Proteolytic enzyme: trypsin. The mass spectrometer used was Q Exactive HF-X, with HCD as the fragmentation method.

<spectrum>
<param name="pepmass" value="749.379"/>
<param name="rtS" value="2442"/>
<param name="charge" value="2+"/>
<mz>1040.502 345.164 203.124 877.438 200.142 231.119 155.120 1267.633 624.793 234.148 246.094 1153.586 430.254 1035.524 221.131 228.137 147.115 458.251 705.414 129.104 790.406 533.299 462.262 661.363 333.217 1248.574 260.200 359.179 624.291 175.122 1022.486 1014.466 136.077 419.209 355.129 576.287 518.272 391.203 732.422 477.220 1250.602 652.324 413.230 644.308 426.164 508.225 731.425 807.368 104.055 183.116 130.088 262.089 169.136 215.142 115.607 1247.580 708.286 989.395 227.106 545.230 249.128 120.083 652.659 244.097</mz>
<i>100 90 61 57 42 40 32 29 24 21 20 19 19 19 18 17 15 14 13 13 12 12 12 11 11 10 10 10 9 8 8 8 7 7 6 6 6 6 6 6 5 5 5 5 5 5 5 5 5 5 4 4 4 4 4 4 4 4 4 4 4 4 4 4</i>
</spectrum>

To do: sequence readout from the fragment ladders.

Neutral precursor mass: 1496.743 Da, from m/z 749.379 at charge 2+.

y series, C-terminal end first, starting from the mass of water plus a proton (19.018):
y1 147.115: +128.097 = K
y2 234.148: +87.033 = S
y3 333.217: +99.069 = V
y4 462.262: +129.045 = E
y5 533.299: +71.037 = A
y6 661.363: +128.064 = Q
y7 790.406: +129.043 = E
y8 877.438: +87.032 = S
y9 1040.502: +163.064 = Y
y10 1153.586: +113.084 = L/I
y11 1267.633: +114.047 = N
Intact peptide (MH+) less the final y ion: 230.12 = maybe M + V; order not shown

b series | from N-terminus | start H+ (1.007):
b2 231.119: +230.112 = maybe M + V; order not shown
b3 345.164: +114.045 = N
b4 458.251: +113.087 = L/I

What the steps support is [gap 230.112]NLYSEQAEVSK; they leave the rest open. Leu and Ile weigh the same, so both are written L.

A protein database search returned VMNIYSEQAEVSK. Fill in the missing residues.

VM accounts for the 230.112 gap (calc. 230.109).
Whole peptide: calculated 1496.718 Da, measured 1496.743.

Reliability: confident
Fragment assignments:
ion	m/z
y9	1040.502
b3	345.164
a2	203.124
y8	877.438
internal NI-CO	200.142
b2	231.119
y11	1267.633
y2	234.148
internal MN	246.094
y10	1153.586
a4	430.254
internal NI	228.137
y1	147.115
b4	458.251
y1-H2O	129.104
y7	790.406
y5	533.299
y4	462.262
y6	661.363
y3	333.217
internal MNI	359.179
y9-H2O	1022.486
Imm-Y	136.077
internal NIY	391.203
y11-NH3	1250.602
Imm-M	104.055
y1-NH3	130.088
b11-NH3	1247.580